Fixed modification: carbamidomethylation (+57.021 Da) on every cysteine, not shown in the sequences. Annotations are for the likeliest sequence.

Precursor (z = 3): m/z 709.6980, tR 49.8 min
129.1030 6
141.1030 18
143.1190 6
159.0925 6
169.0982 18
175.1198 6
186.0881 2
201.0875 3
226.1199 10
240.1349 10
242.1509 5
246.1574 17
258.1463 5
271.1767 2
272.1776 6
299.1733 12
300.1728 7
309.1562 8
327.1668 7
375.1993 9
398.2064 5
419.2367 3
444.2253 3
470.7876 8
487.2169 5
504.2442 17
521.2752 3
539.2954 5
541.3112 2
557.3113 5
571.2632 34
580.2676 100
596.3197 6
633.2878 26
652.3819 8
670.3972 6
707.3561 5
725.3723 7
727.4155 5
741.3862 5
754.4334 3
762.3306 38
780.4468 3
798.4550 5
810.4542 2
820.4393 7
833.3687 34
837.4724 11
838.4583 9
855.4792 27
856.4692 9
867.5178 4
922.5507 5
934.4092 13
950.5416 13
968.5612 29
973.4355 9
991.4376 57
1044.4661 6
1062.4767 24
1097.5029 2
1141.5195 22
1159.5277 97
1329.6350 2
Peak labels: 141.1030 [int(PA-CO)] | 159.0925 [W immonium] | 169.0982 [int(PA)] | 175.1198 [y1] | 186.0881 [int(QG)] | 201.0875 [int(AE)] | 226.1199 [int(PAG)] | 240.1349 [b2-H2O] | 242.1509 [int(LQ)] | 246.1574 [y2] | 258.1463 [b2] | 272.1776 [int(WL-CO)] | 299.1733 [int(LQG)] | 300.1728 [int(WL)] | 327.1668 [int(PAGT)] | 375.1993 [y3] | 398.2064 [int(PAGTA)] | 419.2367 [b7-H2O++] | 444.2253 [b3] | 487.2169 [y4-NH3] | 504.2442 [y4] | 539.2954 [b4-H2O] | 557.3113 [b4] | 571.2632 [y11-H2O++] | 580.2676 [y11++] | 633.2878 [y5] | 652.3819 [b5-H2O] | 670.3972 [b5] | 762.3306 [y6] | 780.4468 [b6-H2O] | 798.4550 [b6] | 833.3687 [y7] | 837.4724 [b7-H2O] | 838.4583 [b7-NH3] | 855.4792 [b7] | 934.4092 [y8] | 968.5612 [b8] | 973.4355 [y9-H2O] | 991.4376 [y9] | 1044.4661 [y10-H2O] | 1062.4767 [y10] | 1141.5195 [y11-H2O] | 1159.5277 [y11] | 1329.6350 [y13]
Candidates:
1) EKWLLQGIPAGTAEEEEAR: confident
Molecular formula: C93H147N25O32
Calculated mass: 2126.0644 Da
Share of listed intensity explained: 87%
Species: Homo sapiens
Observed mass: 2126.072 Da
Residues the ladder does not order: E1-K2

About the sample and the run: This one is from Homo sapiens. Enzyme used for proteolysis: trypsin. The peptide ions were fragmented by HCD.